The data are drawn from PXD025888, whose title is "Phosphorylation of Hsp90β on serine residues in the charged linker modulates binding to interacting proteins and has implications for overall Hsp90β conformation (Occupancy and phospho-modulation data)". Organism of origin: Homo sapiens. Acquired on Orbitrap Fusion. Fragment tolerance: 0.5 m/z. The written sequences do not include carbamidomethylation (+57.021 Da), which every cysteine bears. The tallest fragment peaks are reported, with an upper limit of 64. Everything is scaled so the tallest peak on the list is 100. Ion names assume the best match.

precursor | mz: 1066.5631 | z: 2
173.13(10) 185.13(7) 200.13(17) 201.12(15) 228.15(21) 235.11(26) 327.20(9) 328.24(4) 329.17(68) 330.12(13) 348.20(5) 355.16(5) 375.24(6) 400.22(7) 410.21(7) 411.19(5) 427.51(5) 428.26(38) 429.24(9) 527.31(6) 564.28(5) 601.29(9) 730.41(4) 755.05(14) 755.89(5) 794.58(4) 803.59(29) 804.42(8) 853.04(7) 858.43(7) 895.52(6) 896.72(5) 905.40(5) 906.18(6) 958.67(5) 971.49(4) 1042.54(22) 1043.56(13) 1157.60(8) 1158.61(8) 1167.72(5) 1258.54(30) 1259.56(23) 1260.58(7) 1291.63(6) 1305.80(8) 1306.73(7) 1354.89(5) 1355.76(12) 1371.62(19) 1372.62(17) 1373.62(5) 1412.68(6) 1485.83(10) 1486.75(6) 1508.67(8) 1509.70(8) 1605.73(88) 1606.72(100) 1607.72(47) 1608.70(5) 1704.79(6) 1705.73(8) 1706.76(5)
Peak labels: 1606.72 y13+i | 1605.73 y13 | 329.17 b3 | 428.26 b4 | 1258.54 y10 | 803.59 y13^2 | 1259.56 y10+i | 1042.54 y8 | 1371.62 y11 | 1372.62 y11+i | 201.12 b2 | 755.05 y12^2 | 1043.56 y8+i | 173.13 a2 | 429.24 b4+i | 601.29 y4 | 1157.60 y9 | 1509.70 y12+i | 1508.67 y12 | 853.04 y14^2 | 400.22 a4 | 185.13 y1 | 410.21 b4-H2O | 858.43 y6 | 1704.79 y14 | 527.31 b5 | 958.67 b9-NH3 | 971.49 y7 | 730.41 y5
Sequences that fit: {"TVQVVPHITDAIQEWVMR[+10.0083]": 0.99}
PTMs: a heavy SILAC label on R18 | Precursor mass error: -0.3 ppm | Share of listed intensity explained: 66% | Backbone bonds with an ion: 14 of 17 | Residues whose order the peaks leave open: T1-V2, W15-M17